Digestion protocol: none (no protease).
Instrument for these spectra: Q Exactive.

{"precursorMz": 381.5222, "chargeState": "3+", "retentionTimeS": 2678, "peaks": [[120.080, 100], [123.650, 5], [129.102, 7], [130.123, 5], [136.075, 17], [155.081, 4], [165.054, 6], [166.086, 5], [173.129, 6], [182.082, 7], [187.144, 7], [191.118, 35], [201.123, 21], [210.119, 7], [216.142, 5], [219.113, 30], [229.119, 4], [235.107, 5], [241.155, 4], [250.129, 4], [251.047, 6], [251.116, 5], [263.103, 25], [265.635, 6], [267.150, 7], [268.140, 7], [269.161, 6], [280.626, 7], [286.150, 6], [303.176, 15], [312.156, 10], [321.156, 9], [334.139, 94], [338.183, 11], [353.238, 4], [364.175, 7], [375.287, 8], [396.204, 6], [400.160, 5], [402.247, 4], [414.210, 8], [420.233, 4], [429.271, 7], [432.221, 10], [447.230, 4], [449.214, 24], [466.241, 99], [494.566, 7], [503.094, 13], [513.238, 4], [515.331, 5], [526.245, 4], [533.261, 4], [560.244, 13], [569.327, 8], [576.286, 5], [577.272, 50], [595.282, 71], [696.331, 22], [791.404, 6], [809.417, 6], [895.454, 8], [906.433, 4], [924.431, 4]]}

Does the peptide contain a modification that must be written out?
No, none to report.

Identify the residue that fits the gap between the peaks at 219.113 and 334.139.
The residue mass of aspartate (D) is 115.027, which matches the gap of 115.026.

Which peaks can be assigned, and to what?
182.082 → y1 +Y
338.183 → y2 +R
466.241 → y3 +Q
595.282 → y4 +E
696.331 → y5 +T
809.417 → y6 +L
219.113 → b2 +AF
334.139 → b3 +D
321.156 → y2-17
449.214 → y3-17
577.272 → y4-18
791.404 → y6-18
396.204 → y6-18(2+)
906.433 → y7-18
191.118 → a2
201.123 → internal DL-28
229.119 → internal DL
235.107 → internal FD-28
263.103 → internal FD
414.210 → internal EQR
120.080 → immonium F
136.075 → immonium Y

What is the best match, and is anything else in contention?
1. AFDLTEQRY | 0.99

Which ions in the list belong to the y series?
y1, y2, y3, y4, y5 and y6.

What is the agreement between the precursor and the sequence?
Compared with the calculated m/z (381.5207), the error amounts to +3.8 ppm.

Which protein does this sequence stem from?
Serine/threonine-protein kinase tousled-like 2 (TLK2, Q86UE8), residues 479 to 487.

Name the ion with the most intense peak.
Peak at m/z 120.080, assigned immonium F: the immonium ion of phenylalanine.